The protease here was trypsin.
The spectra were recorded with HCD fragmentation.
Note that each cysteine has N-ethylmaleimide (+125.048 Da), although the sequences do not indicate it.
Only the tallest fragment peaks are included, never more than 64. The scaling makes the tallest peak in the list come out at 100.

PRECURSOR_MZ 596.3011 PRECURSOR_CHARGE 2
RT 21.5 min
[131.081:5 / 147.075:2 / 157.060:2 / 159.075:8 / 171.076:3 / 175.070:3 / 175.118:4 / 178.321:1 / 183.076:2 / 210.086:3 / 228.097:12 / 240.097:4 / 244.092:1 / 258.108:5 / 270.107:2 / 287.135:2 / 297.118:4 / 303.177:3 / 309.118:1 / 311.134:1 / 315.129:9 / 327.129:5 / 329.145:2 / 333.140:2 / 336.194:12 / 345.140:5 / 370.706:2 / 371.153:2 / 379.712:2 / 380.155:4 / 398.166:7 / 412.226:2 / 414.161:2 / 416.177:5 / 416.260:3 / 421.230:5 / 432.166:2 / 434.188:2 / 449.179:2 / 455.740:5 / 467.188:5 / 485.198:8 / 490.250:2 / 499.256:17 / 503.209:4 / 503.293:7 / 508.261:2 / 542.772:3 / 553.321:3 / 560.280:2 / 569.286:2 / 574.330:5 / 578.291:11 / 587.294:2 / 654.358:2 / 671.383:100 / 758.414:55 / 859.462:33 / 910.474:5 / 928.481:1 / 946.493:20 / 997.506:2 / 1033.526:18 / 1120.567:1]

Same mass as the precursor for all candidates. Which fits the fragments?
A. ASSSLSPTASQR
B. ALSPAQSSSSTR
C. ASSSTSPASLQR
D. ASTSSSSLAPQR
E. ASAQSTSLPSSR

Answer: C, ASSSTSPASLQR.

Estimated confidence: 0.99
Labelled peaks:
175.118 y1
303.177 y2
416.260 y3
503.293 y4
574.330 y5
671.383 y6
336.194 y6++
758.414 y7
379.712 y7++
859.462 y8
946.493 y9
1033.526 y10
1120.567 y11
159.075 b2
333.140 b4
434.188 b5
654.358 y6-NH3
370.706 y7-H2O++
421.230 y8-H2O++
928.481 y9-H2O
508.261 y10-H2O++
228.097 b3-H2O
315.129 b4-H2O
416.177 b5-H2O
503.209 b6-H2O
131.081 a2
587.294 precursor-H2O++
147.075 int(SS-CO)
157.060 int(SS-H2O)
175.070 int(SS)